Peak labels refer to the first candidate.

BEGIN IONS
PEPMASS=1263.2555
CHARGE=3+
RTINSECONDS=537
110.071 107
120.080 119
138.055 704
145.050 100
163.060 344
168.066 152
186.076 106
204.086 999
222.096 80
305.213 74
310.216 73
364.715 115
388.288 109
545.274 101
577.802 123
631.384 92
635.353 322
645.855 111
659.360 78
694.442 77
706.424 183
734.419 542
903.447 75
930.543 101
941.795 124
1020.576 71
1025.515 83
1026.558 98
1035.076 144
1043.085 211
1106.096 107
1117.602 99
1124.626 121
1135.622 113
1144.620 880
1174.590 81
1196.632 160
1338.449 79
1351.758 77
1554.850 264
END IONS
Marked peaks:
m/z 204.086: ox HexNAc
m/z 1144.620: Y1++
m/z 138.055: ox HexNAc fragment
m/z 734.419: b4
m/z 635.353: b3
m/z 1043.085: Y0++
m/z 706.424: a4
m/z 168.066: ox HexNAc-2H2O
m/z 364.715: y3++
m/z 186.076: ox HexNAc-H2O
m/z 930.543: b6
m/z 1351.758: y9
m/z 305.213: whole tag
m/z 310.216: int(LVP)
Candidates:
* [TMTpro]-C[Carbamidomethyl]GLVPVLAENYN[Glycan:HexNAc2Hex8]K[TMTpro]: fairly high, 90%
Mods: a TMTpro tag on the N-terminus, carbamidomethylation on C1, an N-glycan of composition HexNAc2Hex8 on N12 and a TMTpro tag on K13
Elemental formula: C145[13C]14H261N21[15N]4O76S
Calculated monoisotopic mass: 3786.7399 Da
Mass error: +1.3 ppm
Bond coverage: 4 of 12
Precursor neutral mass: 3786.745 Da
Order taken from the database: C1-L3, P5-V6, L7-N10, Y11-K13

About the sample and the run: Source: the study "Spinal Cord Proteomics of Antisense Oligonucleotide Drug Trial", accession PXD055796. Taxonomy: Homo sapiens. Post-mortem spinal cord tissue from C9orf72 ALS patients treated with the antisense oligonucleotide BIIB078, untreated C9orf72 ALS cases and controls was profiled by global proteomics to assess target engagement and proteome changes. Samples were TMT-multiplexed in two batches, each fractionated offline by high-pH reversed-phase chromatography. Experimental condition: run type: fraction series; material: spinal cord tissue; extract: high-pH reversed-phase peptide fraction; fraction: 06. Protein cleavage by trypsin. Spectra were acquired by HCD fragmentation; the instrument was Orbitrap Astral.